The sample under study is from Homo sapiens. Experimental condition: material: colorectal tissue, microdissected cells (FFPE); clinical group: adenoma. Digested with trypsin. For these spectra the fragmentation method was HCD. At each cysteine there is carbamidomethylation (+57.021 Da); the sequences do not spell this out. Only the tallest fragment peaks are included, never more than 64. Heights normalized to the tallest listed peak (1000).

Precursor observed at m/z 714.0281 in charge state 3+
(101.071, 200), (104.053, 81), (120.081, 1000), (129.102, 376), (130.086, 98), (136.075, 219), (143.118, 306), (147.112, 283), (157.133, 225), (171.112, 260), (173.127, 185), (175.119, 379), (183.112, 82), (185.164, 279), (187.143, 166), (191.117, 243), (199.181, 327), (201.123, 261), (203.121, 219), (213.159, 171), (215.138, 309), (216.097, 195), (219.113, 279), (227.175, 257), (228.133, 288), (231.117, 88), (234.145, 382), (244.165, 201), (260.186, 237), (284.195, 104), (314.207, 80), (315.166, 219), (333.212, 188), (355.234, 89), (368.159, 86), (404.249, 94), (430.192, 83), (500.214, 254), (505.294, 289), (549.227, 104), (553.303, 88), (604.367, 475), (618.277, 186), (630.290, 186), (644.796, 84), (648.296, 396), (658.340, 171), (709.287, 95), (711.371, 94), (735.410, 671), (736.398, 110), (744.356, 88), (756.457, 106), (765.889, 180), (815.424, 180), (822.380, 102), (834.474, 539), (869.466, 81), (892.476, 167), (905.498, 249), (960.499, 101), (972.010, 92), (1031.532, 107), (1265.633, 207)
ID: FADGSAVVQSGDTAVMVTAVSK - near certain
Elemental formula: C91H150N24O33S
Error: +5.0 ppm
Matched intensity: 61%
Source protein: Polyribonucleotide nucleotidyltransferase 1, mitochondrial (PNPT1, Q8TCS8)
Position in protein: 66-87
Taxon: Homo sapiens
Labelled peaks: 147.112 y1+ | 234.145 y2+ | 333.212 y3+ | 404.249 y4+ | 505.294 y5+ | 604.367 y6+ | 735.410 y7+ | 834.474 y8+ | 905.498 y9+ | 1265.633 y13+ | 219.113 b2+ | 549.227 b6+ | 648.296 b7+ | 129.102 y1-H2O+ | 130.086 y1-NH3+ | 630.290 b7-H2O+ | 191.117 a2+ | 143.118 AV-CO internal | 171.112 AV internal | 173.127 VT-CO internal | 183.112 VT-H2O internal | 201.123 VT internal | 203.121 VM-CO internal | 216.097 QS internal | 228.133 VQ internal | 231.117 VM internal | 315.166 VQS internal | 101.071 imm(Q) | 104.053 imm(M) | 120.081 imm(F)